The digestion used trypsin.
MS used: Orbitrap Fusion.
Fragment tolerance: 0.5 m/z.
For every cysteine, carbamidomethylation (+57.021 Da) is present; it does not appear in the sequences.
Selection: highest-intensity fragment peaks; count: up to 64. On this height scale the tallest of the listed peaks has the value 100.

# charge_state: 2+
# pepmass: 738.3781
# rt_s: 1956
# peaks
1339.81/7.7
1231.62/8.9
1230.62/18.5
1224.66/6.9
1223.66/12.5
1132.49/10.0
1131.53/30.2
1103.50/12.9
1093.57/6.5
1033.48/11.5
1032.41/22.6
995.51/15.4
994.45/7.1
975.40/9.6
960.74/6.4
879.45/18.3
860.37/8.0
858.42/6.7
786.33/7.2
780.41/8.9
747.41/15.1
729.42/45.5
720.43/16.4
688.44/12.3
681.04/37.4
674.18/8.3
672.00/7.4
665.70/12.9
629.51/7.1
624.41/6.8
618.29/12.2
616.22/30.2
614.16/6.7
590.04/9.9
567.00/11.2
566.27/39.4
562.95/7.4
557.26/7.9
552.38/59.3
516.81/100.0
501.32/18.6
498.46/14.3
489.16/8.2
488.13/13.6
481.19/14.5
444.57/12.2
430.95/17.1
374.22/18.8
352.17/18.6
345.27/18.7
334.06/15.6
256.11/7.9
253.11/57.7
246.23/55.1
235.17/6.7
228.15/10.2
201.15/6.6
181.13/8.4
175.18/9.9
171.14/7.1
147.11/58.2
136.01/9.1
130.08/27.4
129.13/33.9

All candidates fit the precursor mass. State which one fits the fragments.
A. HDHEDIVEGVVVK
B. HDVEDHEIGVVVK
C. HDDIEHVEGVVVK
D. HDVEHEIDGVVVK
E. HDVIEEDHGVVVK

Pick D, HDVEHEIDGVVVK.

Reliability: very strong
Fragment assignments: y1-H2O+ (129.13), y1+ (147.11), y2-H2O+ (228.15), b2-H2O+ (235.17), y2+ (246.23), b2+ (253.11), b3-H2O+ (334.06), y3+ (345.27), b3+ (352.17), b6++ (374.22), b7++ (430.95), b4+ (481.19), y9++ (498.46), y5+ (501.32), b9++ (516.81), b10-H2O++ (557.26), y10++ (562.95), b10++ (566.27), y6+ or b11++ (616.22), b5+ (618.29), b6+ (747.41), y8+ (858.42), b7+ (860.37), b8+ (975.40), y9+ (995.51), b9+ (1032.41), b9+ isotope (1033.48), a10+ (1103.50), b10+ (1131.53), b10+ isotope (1132.49), y11+ (1223.66), y11+ isotope (1224.66), b11+ (1230.62), b11+ isotope (1231.62)